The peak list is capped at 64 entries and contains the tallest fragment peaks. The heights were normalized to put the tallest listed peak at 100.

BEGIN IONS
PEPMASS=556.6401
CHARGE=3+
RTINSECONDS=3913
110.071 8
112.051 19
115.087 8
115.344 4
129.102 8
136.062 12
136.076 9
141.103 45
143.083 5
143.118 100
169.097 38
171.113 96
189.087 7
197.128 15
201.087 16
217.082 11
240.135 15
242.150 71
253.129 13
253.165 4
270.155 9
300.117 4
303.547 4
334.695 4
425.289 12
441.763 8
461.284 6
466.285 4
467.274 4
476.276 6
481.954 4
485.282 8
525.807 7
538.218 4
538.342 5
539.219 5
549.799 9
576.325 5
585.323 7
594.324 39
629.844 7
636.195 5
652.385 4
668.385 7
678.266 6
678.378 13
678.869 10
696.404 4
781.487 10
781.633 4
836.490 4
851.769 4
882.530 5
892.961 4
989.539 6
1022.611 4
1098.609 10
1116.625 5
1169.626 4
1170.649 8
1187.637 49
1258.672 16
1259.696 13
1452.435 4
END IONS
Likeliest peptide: GLAAPAPTARNKLTSEA (90%)
Modifications: none; Calculated monoisotopic mass: 1666.9002 Da; Share of listed intensity explained: 65%; Protein match: Myeloid cell nuclear differentiation antigen (MNDA, P41218); Neutral mass: 1666.898 Da
Fragment matches:
989.54,y9
1187.64,y11 +PT
594.32,y11++
1258.67,y12 +A
629.84,y12++
678.38,y13++ +P
171.11,b2 +GL
242.15,b3 +A
201.09,y2-H2O
1169.63,y11-H2O
585.32,y11-H2O++
143.12,a2
115.09,internal-AA-CO
141.10,internal-AP-CO
143.08,internal-AA
169.10,internal-AP
189.09,internal-TS
217.08,internal-SE
240.14,internal-AAP
668.39,internal-PTARNK

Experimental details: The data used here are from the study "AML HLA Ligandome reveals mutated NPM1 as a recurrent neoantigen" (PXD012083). The biological material was derived from Homo sapiens. Cell lysis, HLA class I capture with W6/32 or HLA-DR capture with L243 on Protein A Sepharose, acetic acid elution, MWCO filtration, C18 StageTip desalting; nanoLC-MS/MS on in-house C18 columns, Orbitrap Elite (patients) or Fusion Lumos (cell lines). The sample: material: peripheral blood mononuclear cells; clinical group: acute myeloid leukemia; extract: HLA-bound peptides (immunoprecipitation). Digestion protocol: none (no protease). Precursors were fragmented using HCD.